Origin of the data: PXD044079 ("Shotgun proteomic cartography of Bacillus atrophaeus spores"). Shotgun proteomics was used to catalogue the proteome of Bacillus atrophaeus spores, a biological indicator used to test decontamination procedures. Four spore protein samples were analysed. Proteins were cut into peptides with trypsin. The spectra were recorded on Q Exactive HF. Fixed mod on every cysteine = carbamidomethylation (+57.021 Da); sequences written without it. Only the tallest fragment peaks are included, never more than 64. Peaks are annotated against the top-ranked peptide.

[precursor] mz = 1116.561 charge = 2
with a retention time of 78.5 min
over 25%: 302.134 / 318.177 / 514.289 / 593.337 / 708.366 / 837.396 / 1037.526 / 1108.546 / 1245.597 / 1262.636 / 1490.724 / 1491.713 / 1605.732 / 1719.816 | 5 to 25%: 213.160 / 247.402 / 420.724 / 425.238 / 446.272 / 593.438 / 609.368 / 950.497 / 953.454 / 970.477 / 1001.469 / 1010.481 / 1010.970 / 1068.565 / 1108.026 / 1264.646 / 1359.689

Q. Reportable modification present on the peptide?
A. None to report.

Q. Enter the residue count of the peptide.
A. A total of 20 residues.

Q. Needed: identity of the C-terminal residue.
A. K, that is, lysine.

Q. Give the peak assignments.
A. 318.18 -> y3 +NGK, 446.27 -> y4 +K, 593.34 -> y5 +F, 708.37 -> y6 +D, 837.40 -> y7 +E, 950.50 -> y8 +I, 1037.53 -> y9 +S, 1262.64 -> y11 +PQ, 1490.72 -> y13 +NN, 1605.73 -> y14 +D, 1010.48 -> y18++, 213.16 -> b2 +LV, 514.29 -> b5 +TEA, 970.48 -> b9, 1245.60 -> y11-NH3, 1001.47 -> y18-H2O++, 425.24 -> b4-H2O, 609.37 -> b6-H2O, 953.45 -> b9-NH3, 302.13 -> TEA internal

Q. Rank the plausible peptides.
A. LVTEALDNNPQSIEDFKNGK - very strong